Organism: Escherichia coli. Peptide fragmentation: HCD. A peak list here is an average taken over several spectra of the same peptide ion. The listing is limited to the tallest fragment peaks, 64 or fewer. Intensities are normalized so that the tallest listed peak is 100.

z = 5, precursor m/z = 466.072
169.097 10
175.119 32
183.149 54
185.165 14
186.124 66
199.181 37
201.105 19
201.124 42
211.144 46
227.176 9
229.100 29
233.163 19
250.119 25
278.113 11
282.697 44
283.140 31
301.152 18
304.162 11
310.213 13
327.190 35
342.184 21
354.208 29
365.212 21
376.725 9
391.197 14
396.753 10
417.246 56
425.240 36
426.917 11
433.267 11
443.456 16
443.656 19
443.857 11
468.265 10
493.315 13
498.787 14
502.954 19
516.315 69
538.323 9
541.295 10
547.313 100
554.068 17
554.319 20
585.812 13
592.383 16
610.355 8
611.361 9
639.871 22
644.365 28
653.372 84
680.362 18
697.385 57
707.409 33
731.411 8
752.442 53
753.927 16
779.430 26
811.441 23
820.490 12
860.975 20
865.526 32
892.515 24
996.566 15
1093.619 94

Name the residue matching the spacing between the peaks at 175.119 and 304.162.
The gap equals 129.043 and corresponds to glutamate (E), which has a residue mass of 129.043.

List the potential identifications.
1. LPGKPLVDIN[+0.9840]GKPMIVHVLER, probability 0.99

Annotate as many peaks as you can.
175.119 → y1
183.149 → a2
186.124 → GK internal
201.105 → PM-CO internal
211.144 → b2
229.100 → PM internal
301.152 → N[+0.9840]GK internal
304.162 → y2
310.213 → PLV internal
327.190 → y5 2+
342.184 → PMI internal
365.212 → y9 3+
376.725 → y6 2+
417.246 → y3
425.240 → PLVD internal
426.917 → y11 3+
433.267 → y7 2+
443.456 → y20 5+
443.656 → y20 5+ isotope
443.857 → y20 5+ 2nd isotope
493.315 → b5
498.787 → y8 2+
502.954 → y13 3+
516.315 → y4
538.323 → PLVDI internal
541.295 → y14 3+
547.313 → y9 2+
592.383 → PGKPLV internal
611.361 → y10 2+
639.871 → y11 2+
644.365 → y17 3+
653.372 → y5
697.385 → y12 2+
731.411 → b14 2+
752.442 → y6
753.927 → y13 2+
811.441 → y14 2+
820.490 → b8
860.975 → y15 2+
865.526 → y7
996.566 → y8
1093.619 → y9